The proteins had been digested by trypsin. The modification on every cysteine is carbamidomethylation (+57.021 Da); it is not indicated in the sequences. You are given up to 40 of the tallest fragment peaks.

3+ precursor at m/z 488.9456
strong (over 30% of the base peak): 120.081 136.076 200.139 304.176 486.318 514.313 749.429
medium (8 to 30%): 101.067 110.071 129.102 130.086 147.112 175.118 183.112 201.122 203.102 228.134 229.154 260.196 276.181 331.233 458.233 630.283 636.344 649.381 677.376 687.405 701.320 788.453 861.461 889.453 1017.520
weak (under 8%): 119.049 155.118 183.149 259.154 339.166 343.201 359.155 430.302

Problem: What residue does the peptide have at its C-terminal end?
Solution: Lysine [K].

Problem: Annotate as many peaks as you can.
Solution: y1 147.112, y2 260.196, y3 331.233, y4 430.302, y6 687.405, y7 788.453, b2 304.176, b4 514.313, b5 677.376, y1-H2O 129.102, y1-NH3 130.086, b7-H2O 889.453, b8-H2O 1017.520, a2 276.181, a4 486.318, a5 649.381, int QV-CO 200.139, int QV 228.134, int TEQ 359.155, imm F 120.081, imm Y 136.076

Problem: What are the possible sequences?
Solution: RFPIYTEQVALK 99%

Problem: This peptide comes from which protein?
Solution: Paramyosin (A0A3Q0KIP4), residues 124 to 135; number of other genes with the same peptide: 2.